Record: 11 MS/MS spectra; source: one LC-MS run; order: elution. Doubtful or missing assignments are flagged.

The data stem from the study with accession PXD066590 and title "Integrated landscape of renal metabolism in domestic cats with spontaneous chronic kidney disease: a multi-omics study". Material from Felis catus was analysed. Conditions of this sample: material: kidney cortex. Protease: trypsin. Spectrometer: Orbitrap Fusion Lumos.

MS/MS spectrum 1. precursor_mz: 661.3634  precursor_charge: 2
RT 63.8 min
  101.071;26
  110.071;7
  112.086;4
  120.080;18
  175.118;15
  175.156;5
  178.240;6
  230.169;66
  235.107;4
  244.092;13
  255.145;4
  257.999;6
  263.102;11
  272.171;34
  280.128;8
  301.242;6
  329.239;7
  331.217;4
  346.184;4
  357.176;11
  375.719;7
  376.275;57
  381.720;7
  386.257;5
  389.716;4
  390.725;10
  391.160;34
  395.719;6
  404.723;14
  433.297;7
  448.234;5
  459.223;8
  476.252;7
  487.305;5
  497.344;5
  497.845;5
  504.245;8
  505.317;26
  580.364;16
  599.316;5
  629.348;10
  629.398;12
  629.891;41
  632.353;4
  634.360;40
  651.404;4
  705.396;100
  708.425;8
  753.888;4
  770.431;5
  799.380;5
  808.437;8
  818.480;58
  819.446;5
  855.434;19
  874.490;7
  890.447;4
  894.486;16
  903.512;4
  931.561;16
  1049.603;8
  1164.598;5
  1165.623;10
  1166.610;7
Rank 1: FDQLLAEEK[TMT6plex] - 0.99
Interpreted peaks: {"376.275": "y1", "505.317": "y2", "634.360": "y3", "705.396": "y4", "818.480": "y5", "931.561": "y6", "263.102": "b2", "391.160": "b3", "504.245": "b4", "487.305": "y2-H2O", "599.316": "b5-H2O", "235.107": "a2", "476.252": "a4", "244.092": "DQ internal", "357.176": "DQL internal", "101.071": "immonium Q", "120.080": "immonium F", "230.169": "whole tag"}

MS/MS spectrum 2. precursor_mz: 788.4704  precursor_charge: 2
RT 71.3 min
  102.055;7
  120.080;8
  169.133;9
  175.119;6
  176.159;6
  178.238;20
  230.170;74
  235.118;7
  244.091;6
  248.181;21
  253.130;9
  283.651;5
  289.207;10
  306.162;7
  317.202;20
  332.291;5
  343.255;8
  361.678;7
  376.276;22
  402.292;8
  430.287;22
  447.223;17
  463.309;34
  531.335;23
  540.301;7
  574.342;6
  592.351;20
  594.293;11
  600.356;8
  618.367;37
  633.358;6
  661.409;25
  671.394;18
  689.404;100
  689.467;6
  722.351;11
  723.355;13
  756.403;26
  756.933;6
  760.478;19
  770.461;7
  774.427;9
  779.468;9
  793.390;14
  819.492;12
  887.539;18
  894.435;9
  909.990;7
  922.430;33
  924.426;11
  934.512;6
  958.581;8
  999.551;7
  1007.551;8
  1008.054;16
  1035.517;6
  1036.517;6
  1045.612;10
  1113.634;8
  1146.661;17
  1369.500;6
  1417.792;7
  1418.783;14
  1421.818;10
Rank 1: [TMT6plex]-SLTSAVPVESK[TMT6plex] - 0.99
Interpreted peaks: {"376.276": "y1", "463.309": "y2", "592.351": "y3", "887.539": "y6", "958.581": "y7", "1045.612": "y8", "1146.661": "y9", "317.202": "b1", "430.287": "b2", "531.335": "b3", "618.367": "b4", "689.404": "b5", "1113.634": "b9", "574.342": "y3-H2O", "600.356": "b4-H2O", "671.394": "b5-H2O", "770.461": "b6-H2O", "289.207": "a1", "402.292": "a2", "661.409": "a5", "779.468": "parent-H2O^2+", "102.055": "immonium E", "230.170": "whole tag"}

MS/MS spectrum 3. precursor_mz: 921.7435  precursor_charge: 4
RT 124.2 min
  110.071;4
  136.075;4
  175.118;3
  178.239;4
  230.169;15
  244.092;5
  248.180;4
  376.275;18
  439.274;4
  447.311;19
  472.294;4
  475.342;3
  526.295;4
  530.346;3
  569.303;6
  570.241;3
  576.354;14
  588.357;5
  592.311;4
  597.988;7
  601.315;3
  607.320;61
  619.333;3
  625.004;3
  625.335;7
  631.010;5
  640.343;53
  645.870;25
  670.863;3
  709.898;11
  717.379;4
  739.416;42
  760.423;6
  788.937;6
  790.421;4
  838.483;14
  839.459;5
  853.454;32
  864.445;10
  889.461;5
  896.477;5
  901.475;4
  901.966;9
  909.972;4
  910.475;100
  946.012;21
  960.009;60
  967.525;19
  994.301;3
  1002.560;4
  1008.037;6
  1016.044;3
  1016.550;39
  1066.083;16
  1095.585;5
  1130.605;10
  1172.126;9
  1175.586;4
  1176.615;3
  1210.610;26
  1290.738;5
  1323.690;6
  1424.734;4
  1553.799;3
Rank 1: [TMT6plex]-LERPVTHIDQTGENVLVETLN[Deamidated]QEVYEAK[TMT6plex] - 0.98
Interpreted peaks: {"376.275": "y1", "447.311": "y2", "576.354": "y3", "739.416": "y4", "838.483": "y5", "967.525": "y6", "1095.585": "y7", "1210.610": "y8", "1323.690": "y9", "1424.734": "y10", "472.294": "b2", "588.357": "b8^2+", "1290.738": "b9", "645.870": "b9^2+", "709.898": "b10^2+", "760.423": "b11^2+", "788.937": "b12^2+", "526.295": "b12^3+", "853.454": "b13^2+", "569.303": "b13^3+", "910.475": "b14^2+", "607.320": "b14^3+", "960.009": "b15^2+", "640.343": "b15^3+", "1016.550": "b16^2+", "1066.083": "b17^2+", "1130.605": "b18^2+", "901.475": "b14-H2O^2+", "901.966": "b14-NH3^2+", "1008.037": "b16-NH3^2+", "1172.126": "b19-H2O^2+", "244.092": "DQ internal", "110.071": "immonium H", "136.075": "immonium Y", "230.169": "whole tag"}

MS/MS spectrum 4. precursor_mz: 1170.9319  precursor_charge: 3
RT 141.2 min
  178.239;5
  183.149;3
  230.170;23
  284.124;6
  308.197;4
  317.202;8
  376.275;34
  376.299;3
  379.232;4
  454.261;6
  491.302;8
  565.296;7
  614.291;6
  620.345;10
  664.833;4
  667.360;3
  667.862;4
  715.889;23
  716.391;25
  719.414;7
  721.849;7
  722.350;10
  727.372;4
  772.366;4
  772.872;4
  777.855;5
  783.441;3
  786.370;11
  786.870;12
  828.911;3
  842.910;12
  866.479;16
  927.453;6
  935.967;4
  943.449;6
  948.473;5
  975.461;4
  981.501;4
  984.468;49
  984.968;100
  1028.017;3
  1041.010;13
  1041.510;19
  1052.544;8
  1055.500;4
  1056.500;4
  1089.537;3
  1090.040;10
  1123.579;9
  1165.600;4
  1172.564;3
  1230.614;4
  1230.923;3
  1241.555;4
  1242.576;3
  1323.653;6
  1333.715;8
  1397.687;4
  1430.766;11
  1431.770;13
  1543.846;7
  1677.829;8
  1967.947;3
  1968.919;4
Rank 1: [TMT6plex]-SHC[Carbamidomethyl]ISEVERDELPADLPPLAADFVEDK[TMT6plex] - 0.75
Interpreted peaks: {"376.275": "y1", "491.302": "y2", "620.345": "y3", "719.414": "y4", "866.479": "y5", "981.501": "y6", "1052.544": "y7", "1123.579": "y8", "1333.715": "y10", "667.360": "y10^2+", "1430.766": "y11", "715.889": "y11^2+", "1543.846": "y12", "317.202": "b1", "454.261": "b2", "614.291": "b3", "727.372": "b4", "943.449": "b6", "721.849": "b10^2+", "786.370": "b11^2+", "842.910": "b12^2+", "1967.947": "b15", "984.468": "b15^2+", "1041.010": "b16^2+", "1089.537": "b17^2+", "777.855": "b11-NH3^2+", "975.461": "b15-H2O^2+", "284.124": "PAD internal", "308.197": "LPP internal", "379.232": "PPLA internal", "565.296": "PPLAAD internal", "230.170": "whole tag", "667.862": "y10^2+ isotope", "716.391": "y11^2+ isotope", "722.350": "b10^2+ isotope", "786.870": "b11^2+ isotope", "984.968": "b15^2+ isotope", "1041.510": "b16^2+ isotope", "1431.770": "y11 isotope"}

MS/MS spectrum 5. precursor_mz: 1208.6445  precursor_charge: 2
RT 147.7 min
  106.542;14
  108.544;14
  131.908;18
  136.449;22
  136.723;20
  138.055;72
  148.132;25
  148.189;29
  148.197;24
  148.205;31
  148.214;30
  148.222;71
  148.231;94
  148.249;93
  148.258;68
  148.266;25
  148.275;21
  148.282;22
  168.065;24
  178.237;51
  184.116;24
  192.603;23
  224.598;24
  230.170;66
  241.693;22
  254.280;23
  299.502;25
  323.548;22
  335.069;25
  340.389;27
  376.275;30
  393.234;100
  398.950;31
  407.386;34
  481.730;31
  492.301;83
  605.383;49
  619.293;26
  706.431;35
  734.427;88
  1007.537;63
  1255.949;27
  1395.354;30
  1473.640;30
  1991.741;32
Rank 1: [TMT6plex]-YVLEPEISFTPDNSFAK[TMT6plex] with an M+1 precursor - 0.75
Interpreted peaks: {"376.275": "y1", "1007.537": "y7", "393.234": "b1", "492.301": "b2", "605.383": "b3", "734.427": "b4", "706.431": "a4", "230.170": "whole tag"}

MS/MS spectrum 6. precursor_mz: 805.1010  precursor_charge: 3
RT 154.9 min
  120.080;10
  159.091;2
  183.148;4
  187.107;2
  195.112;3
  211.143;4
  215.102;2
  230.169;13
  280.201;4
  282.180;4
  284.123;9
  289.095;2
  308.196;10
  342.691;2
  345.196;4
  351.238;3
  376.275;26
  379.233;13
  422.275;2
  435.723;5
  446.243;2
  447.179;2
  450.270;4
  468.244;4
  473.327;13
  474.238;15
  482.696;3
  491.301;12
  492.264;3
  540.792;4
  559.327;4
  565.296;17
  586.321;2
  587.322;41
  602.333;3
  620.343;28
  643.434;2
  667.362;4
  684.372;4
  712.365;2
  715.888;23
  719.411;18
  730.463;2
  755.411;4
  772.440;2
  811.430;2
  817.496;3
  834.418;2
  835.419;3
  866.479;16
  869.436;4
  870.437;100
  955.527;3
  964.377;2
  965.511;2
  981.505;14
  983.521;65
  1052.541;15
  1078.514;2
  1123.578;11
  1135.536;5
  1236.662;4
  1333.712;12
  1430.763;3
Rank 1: [TMT6plex]-DELPADLPPLAADFVEDK[TMT6plex] - 0.75
Interpreted peaks: {"376.275": "y1", "491.301": "y2", "620.343": "y3", "719.411": "y4", "866.479": "y5", "981.505": "y6", "1052.541": "y7", "1123.578": "y8", "1236.662": "y9", "1333.712": "y10", "667.362": "y10^2+", "1430.763": "y11", "715.888": "y11^2+", "345.196": "b1", "474.238": "b2", "587.322": "b3", "684.372": "b4", "755.411": "b5", "870.437": "b6", "983.521": "b7", "602.333": "y3-H2O", "965.511": "b7-H2O", "446.243": "a2", "559.327": "a3", "955.527": "a7", "183.148": "LP-CO internal", "195.112": "PP internal", "211.143": "LP internal", "282.180": "LPA internal", "284.123": "PAD internal", "308.196": "LPP internal", "379.233": "PPLA internal", "450.270": "PPLAA internal", "468.244": "PLAAD internal", "565.296": "PPLAAD internal", "120.080": "immonium F", "230.169": "whole tag"}

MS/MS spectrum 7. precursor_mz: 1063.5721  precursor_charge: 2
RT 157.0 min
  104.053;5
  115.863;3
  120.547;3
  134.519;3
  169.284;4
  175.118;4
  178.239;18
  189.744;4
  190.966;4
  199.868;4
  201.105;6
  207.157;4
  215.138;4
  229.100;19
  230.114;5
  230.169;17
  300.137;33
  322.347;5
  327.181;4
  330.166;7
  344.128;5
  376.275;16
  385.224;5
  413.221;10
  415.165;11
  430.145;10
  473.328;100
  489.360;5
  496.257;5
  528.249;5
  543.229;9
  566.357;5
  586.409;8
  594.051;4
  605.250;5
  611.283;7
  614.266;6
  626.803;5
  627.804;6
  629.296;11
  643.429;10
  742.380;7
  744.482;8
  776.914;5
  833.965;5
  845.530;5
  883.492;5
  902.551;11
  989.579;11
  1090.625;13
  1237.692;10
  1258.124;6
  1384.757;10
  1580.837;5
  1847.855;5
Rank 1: TLDPMAIFFTSGTTGLPK[TMT6plex] - 0.99
Interpreted peaks: {"376.275": "y1", "473.328": "y2", "586.409": "y3", "643.429": "y4", "744.482": "y5", "845.530": "y6", "902.551": "y7", "989.579": "y8", "1090.625": "y9", "1237.692": "y10", "1384.757": "y11", "215.138": "b2", "330.166": "b3", "629.296": "b6", "742.380": "b7", "611.283": "b6-H2O", "201.105": "PM-CO internal", "229.100": "PM internal", "300.137": "PMA internal", "344.128": "DPM internal", "413.221": "PMAI internal", "415.165": "DPMA internal", "104.053": "immonium M", "230.169": "whole tag"}

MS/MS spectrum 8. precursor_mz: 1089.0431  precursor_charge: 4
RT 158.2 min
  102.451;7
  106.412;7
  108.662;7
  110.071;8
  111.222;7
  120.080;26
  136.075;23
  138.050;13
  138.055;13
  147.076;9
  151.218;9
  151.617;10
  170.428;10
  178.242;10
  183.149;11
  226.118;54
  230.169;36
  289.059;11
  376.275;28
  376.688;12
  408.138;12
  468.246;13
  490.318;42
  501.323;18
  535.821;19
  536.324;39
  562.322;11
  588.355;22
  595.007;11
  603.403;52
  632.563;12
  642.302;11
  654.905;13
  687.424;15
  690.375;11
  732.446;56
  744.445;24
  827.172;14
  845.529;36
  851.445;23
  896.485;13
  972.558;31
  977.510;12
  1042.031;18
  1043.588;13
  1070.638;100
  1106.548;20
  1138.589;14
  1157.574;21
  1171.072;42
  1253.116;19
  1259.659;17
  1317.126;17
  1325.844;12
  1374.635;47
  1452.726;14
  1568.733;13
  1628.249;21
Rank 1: [TMT6plex]-GTISVGIDATDLFDRYEEEYEDVSGSGFPQIEINK[TMT6plex] with an M+1 precursor - 0.99
Interpreted peaks: {"376.275": "y1", "490.318": "y2", "603.403": "y3", "732.446": "y4", "845.529": "y5", "1070.638": "y7", "535.821": "y7^2+", "501.323": "b3", "588.355": "b4", "687.424": "b5", "744.445": "b6", "972.558": "b8", "1043.588": "b9", "1259.659": "b11", "977.510": "b16^2+", "1042.031": "b17^2+", "1106.548": "b18^2+", "1171.072": "b19^2+", "1317.126": "b21^2+", "1374.635": "b22^2+", "851.445": "y14-H2O^2+", "226.118": "PQ internal", "408.138": "YED internal", "468.246": "PQIE internal", "120.080": "immonium F", "136.075": "immonium Y", "230.169": "whole tag", "536.324": "y7^2+ isotope"}

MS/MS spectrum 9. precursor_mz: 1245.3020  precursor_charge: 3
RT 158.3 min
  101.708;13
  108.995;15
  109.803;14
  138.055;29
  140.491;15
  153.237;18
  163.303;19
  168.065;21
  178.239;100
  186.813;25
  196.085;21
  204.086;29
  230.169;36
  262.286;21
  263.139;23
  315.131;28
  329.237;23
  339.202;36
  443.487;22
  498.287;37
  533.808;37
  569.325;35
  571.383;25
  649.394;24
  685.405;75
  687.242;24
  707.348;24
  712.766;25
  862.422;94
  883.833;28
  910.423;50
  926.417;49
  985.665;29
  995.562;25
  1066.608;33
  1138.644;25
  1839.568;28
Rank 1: [TMT6plex]-VLQDPNVAAFM[Oxidation]VEPIQGEAGVVVPDPGYMMGVR with an M+3 precursor - 0.25; alternatively [TMT6plex]-VLQDPNVAAFMVEPIQGEAGVVVPDPGYM[Oxidation]MGVR with an M+3 precursor - 0.10; alternatively [TMT6plex]-VLQDPNVAAFMVEPIQGEAGVVVPDPGYMM[Oxidation]GVR with an M+3 precursor - 0.10; alternatively [TMT6plex]-VLQDPNVAAFMVEPIQGEAGVVVPDP[Oxidation]GYMMGVR with an M+3 precursor - 0.05
Interpreted peaks for the first candidate: {"910.423": "y8", "329.237": "b1", "685.405": "b4", "995.562": "b7", "1066.608": "b8", "230.169": "whole tag"}

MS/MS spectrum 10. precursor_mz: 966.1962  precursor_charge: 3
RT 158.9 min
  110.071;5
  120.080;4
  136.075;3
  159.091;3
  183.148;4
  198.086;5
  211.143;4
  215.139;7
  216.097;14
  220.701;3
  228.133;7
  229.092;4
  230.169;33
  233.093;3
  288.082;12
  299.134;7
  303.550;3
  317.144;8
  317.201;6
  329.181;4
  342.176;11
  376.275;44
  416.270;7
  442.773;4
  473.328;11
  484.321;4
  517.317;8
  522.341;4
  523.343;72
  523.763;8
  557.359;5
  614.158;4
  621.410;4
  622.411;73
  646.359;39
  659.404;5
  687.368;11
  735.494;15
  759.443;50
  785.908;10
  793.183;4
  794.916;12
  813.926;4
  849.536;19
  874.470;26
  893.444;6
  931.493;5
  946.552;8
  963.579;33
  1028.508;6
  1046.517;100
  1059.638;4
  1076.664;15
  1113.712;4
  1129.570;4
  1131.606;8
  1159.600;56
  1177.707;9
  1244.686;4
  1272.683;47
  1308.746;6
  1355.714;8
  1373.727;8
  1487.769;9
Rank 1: [TMT6plex]-SVTELN[Deamidated]GDIITNTMTLNNIVFK[TMT6plex] - 0.99
Interpreted peaks: {"376.275": "y1", "523.343": "y2", "622.411": "y3", "735.494": "y4", "849.536": "y5", "963.579": "y6", "1076.664": "y7", "1177.707": "y8", "1308.746": "y9", "317.201": "b1", "416.270": "b2", "517.317": "b3", "646.359": "b4", "759.443": "b5", "874.470": "b6", "931.493": "b7", "1046.517": "b8", "1159.600": "b9", "1272.683": "b10", "1373.727": "b11", "1487.769": "b12", "946.552": "y6-NH3", "1059.638": "y7-NH3", "1028.508": "b8-H2O", "1355.714": "b11-H2O", "1131.606": "a9", "1244.686": "a10", "198.086": "TN-H2O internal", "215.139": "IT internal", "216.097": "TN internal", "228.133": "LN internal", "229.092": "NN internal", "233.093": "TM internal", "288.082": "N[Deamidated]GD internal", "299.134": "TNT-H2O internal", "317.144": "TNT internal", "329.181": "ITN internal", "342.176": "LNN internal", "120.080": "immonium F", "230.169": "whole tag"}

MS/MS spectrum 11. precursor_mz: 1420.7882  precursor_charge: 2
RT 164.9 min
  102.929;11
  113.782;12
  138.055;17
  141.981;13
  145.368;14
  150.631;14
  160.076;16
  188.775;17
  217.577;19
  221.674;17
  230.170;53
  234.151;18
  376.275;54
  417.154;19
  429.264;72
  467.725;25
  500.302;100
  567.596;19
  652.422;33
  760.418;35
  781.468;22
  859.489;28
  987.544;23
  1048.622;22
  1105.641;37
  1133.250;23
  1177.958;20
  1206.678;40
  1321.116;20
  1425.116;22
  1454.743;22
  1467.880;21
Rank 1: [TMT6plex]-AGAAPYVQAFDSLLTGPVAEYLK[TMT6plex] with an M+1 precursor - 0.99
Interpreted peaks: {"376.275": "y1", "652.422": "y3", "781.468": "y4", "1048.622": "y7", "1105.641": "y8", "429.264": "b3", "500.302": "b4", "760.418": "b6", "859.489": "b7", "987.544": "b8", "230.170": "whole tag"}